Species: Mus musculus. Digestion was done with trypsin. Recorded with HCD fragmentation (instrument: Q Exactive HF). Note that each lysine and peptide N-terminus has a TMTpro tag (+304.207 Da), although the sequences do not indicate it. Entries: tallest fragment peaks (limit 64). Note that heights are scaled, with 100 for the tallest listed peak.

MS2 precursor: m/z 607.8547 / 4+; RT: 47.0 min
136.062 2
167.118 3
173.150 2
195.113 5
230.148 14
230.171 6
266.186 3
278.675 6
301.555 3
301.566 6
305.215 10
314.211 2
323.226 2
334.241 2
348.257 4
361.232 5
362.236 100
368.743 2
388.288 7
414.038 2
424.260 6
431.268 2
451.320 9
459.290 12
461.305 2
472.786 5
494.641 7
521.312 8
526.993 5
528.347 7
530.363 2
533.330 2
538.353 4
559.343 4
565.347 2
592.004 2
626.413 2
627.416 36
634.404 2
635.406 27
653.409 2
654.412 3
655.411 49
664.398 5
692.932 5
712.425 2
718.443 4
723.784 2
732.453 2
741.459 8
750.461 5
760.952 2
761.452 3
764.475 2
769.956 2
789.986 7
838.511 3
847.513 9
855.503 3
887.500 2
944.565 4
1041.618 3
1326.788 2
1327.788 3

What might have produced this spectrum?
- GPPVPPPPKHT(+79.97)PSK: 99%

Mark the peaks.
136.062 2 unassigned
167.118 3 int PP-CO
173.150 2 unassigned
195.113 5 int PP
230.148 14 unassigned
230.171 6 unassigned
266.186 3 unassigned
278.675 6 unassigned
301.555 3 unassigned
301.566 6 unassigned
305.215 10 tag ion
314.211 2 unassigned
323.226 2 unassigned
334.241 2 a1
348.257 4 unassigned
361.232 5 unassigned
362.236 100 b1
368.743 2 unassigned
388.288 7 unassigned
414.038 2 unassigned
424.260 6 unassigned
431.268 2 unassigned
451.320 9 y1
459.290 12 b2
461.305 2 unassigned
472.786 5 unassigned
494.641 7 unassigned
521.312 8 unassigned
526.993 5 unassigned
528.347 7 a3
530.363 2 int PK
533.330 2 unassigned
538.353 4 y2
559.343 4 unassigned
565.347 2 unassigned
592.004 2 y10+++
626.413 2 unassigned
627.416 36 a4
634.404 2 unassigned
635.406 27 y3
653.409 2 unassigned
654.412 3 unassigned
655.411 49 b4
664.398 5 unassigned
692.932 5 y7-H3PO4++
712.425 2 unassigned
718.443 4 y4-H3PO4
723.784 2 unassigned
732.453 2 unassigned
741.459 8 y8-H3PO4++
750.461 5 unassigned
760.952 2 unassigned
761.452 3 unassigned
764.475 2 int PPKH
769.956 2 unassigned
789.986 7 y9-H3PO4++
838.511 3 y10-H3PO4++
847.513 9 unassigned
855.503 3 y5-H3PO4
887.500 2 y10++
944.565 4 unassigned
1041.618 3 unassigned
1326.788 2 unassigned
1327.788 3 unassigned

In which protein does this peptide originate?
Myc box-dependent-interacting protein 1 (Bin1, O08539), residues 339 to 352.

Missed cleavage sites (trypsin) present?
After K9; 1 in total.

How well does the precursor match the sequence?
The m/z should be 607.8538 in theory, so the error is +1.5 ppm.

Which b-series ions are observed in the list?
b1, b2 and b4.